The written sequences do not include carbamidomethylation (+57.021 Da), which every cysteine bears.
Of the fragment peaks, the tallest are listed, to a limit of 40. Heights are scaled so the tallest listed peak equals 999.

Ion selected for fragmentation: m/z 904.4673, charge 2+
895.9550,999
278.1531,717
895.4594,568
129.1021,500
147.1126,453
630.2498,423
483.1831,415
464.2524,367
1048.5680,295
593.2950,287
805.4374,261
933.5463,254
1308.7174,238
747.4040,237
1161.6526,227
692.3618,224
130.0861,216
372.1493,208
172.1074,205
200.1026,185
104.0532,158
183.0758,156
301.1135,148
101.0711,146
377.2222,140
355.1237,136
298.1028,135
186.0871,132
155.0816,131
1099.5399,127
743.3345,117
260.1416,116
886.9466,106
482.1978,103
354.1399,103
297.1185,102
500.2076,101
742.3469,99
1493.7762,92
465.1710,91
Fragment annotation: 147.1126 (y1 +K), 278.1531 (y2 +M), 377.2222 (y3 +V), 464.2524 (y4 +S), 593.2950 (y5 +E), 692.3618 (y6 +V), 805.4374 (y7 +L), 933.5463 (y8 +K), 1048.5680 (y9 +D), 1161.6526 (y10 +I), 1308.7174 (y11 +F), 747.4040 (y13²⁺ +GQ), 200.1026 (b2 +QA), 372.1493 (b4 +N[Deamidated]G), 500.2076 (b5 +Q), 129.1021 (y1-H2O), 130.0861 (y1-NH3), 260.1416 (y2-H2O), 183.0758 (b2-NH3), 297.1185 (b3-H2O), 298.1028 (b3-NH3), 354.1399 (b4-H2O), 355.1237 (b4-NH3), 482.1978 (b5-H2O), 483.1831 (b5-NH3), 630.2498 (b6-NH3), 742.3469 (b7-H2O), 743.3345 (b7-NH3), 1099.5399 (b10-NH3), 101.0711 (a1), 172.1074 (a2), 895.4594 (p-H2O²⁺), 895.9550 (p-NH3²⁺), 186.0871 (int(GQ)), 301.1135 (int(N[Deamidated]GQ)), 104.0532 (immonium M)
Rank 1: QAN[Deamidated]GQFIDKLVESVMK
Confidence: near certain, 99%
Modifications: deamidation on N3
Molecular formula: C79H130N20O26S
Precursor mass error: +0.8 ppm
Bonds covered: 14 of 15
Source protein: A-kinase anchor protein 4 (AKAP4, Q5JQC9)
Observed mass: 1806.920 Da

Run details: The sample comes from Homo sapiens. The sample: material: ejaculated spermatozoa. enzyme=trypsin. MS2 fragmentation method: HCD.